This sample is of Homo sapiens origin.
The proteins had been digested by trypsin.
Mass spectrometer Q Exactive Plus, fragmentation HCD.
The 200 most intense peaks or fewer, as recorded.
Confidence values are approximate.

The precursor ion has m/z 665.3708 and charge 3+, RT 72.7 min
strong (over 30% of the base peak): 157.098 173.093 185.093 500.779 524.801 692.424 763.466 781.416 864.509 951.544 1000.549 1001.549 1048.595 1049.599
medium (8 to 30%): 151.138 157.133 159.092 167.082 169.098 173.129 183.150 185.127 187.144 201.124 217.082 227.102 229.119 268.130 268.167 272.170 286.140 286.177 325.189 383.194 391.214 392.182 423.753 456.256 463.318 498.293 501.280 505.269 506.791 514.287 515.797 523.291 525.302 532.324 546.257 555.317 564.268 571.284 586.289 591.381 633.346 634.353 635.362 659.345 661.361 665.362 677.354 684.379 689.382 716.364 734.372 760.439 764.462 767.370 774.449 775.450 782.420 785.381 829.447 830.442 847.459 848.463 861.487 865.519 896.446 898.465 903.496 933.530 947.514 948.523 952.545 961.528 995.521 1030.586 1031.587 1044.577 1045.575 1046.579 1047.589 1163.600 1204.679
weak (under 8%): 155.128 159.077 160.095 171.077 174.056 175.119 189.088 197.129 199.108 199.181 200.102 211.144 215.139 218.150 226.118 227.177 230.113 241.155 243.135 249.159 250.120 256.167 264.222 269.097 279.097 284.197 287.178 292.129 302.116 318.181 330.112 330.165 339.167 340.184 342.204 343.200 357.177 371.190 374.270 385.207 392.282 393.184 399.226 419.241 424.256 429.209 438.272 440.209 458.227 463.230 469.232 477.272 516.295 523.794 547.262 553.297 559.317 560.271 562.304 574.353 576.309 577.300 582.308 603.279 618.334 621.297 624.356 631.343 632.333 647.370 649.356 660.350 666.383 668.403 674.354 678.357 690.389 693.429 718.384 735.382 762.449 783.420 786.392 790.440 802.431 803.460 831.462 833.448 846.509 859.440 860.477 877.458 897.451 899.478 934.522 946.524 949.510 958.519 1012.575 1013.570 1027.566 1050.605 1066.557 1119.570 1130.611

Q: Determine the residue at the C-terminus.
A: K (lysine).

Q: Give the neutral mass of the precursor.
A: In daltons, 1993.091, from (m/z − 1.00728) × 3.

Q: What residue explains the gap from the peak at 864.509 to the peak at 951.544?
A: The step is 87.035; serine (S) has residue mass 87.032 and matches it.

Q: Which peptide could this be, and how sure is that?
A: TALYDLLGVPSTATQAQIK(+4.03) - 0.90

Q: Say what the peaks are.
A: 151.138 = y1; 173.093 = b2; 264.222 = y2; 268.130 = internal PST-H2O; 268.167 = b3-H2O; 284.197 = internal LLG; 286.140 = internal PST; 286.177 = b3; 287.178 = b3 M+1; 342.204 = internal DLL; 357.177 = internal PSTA; 374.270 = y3-H2O; 385.207 = internal VPST; 392.182 = internal LYD; 392.282 = y3; 393.184 = internal LYD M+1; 399.226 = internal DLLG; 423.753 = y8-H2O++; 424.256 = y8-H2O++ M+1; 429.209 = internal TQAQ; 458.227 = internal PSTAT; 463.318 = y4; 505.269 = internal LYDL; 515.797 = y10-H2O++; 516.295 = y10-H2O++ M+1; 524.801 = y10++; 525.302 = y10++ M+1; 546.257 = b5-H2O; 547.262 = b5-H2O M+1; 564.268 = b5; 574.353 = y5-NH3; 586.289 = internal PSTATQ; 591.381 = y5; 649.356 = a6; 659.345 = b6-H2O; 660.350 = b6-H2O M+1; 677.354 = b6; 678.357 = b6 M+1; 692.424 = y6; 693.429 = y6 M+1; 763.466 = y7; 790.440 = b7; 829.447 = b8-H2O; 830.442 = b8-H2O M+1; 846.509 = y8-H2O; 847.459 = b8; 848.463 = b8 M+1; 864.509 = y8; 865.519 = y8 M+1; 933.530 = y9-H2O; 934.522 = y9-NH3; 946.524 = b9; 951.544 = y9; 952.545 = y9 M+1; 1030.586 = y10-H2O; 1031.587 = y10-H2O M+1; 1048.595 = y10; 1049.599 = y10 M+1; 1050.605 = y10 M+2; 1130.611 = b11; 1204.679 = y12

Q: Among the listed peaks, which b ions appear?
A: b2, b3, b5, b6, b7, b8, b9 and b11.